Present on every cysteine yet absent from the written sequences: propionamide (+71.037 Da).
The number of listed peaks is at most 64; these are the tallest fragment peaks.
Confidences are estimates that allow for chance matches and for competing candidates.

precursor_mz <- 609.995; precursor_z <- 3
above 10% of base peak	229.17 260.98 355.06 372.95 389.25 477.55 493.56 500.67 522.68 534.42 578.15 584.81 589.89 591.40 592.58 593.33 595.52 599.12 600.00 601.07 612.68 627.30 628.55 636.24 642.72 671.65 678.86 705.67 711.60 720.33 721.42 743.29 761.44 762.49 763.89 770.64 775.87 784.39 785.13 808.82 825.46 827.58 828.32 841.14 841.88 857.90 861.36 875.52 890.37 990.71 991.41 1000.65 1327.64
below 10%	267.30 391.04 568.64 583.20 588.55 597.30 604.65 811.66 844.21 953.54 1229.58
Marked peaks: y6+ = 762.49, y7+ +L = 875.52, y10+ +PEQ = 1229.58, y13++ +KPL = 784.39, y14++ +F = 857.90, b2+ +IF = 260.98, b7+ = 825.46, b8+ +Q = 953.54, b8++ = 477.55, b10++ +LD = 591.40, b13++ +EEE = 785.13, b14++ +I = 841.88, y3+ or b3+ = 389.25, b12-H2O++ or y12-H2O++ = 711.60, y12++ or b12++ = 720.33
Candidate: IFKPLPEQLDEEEIK (prob. 99%)
Modified residues: none
Formula: C84H134N18O27
Monoisotopic mass: 1826.9666 Da
Bond coverage: 9 of 14
Measured neutral mass: 1826.963 Da
Peptide ends: one end was not made by the enzyme
Order not fixed by the main ion series: K3-L5, P6-E7

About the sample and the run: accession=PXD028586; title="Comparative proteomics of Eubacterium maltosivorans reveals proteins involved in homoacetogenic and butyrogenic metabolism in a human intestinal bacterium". Organism(s): Eubacterium maltosivorans. Eubacterium maltosivorans, a human intestinal acetogen, was grown on lactate plus acetate, on H2/CO2, or on glucose to find proteins involved in lactate use and in the Wood-Ljungdahl pathway. Cell proteomes from each growth condition (three biological replicates each) were compared. The sample: material: cells; time: late exponential phase. The protease used was trypsin. Instrument and fragmentation method: LTQ Orbitrap, CID. Low-resolution MS/MS; allow 0.5 m/z on fragment masses.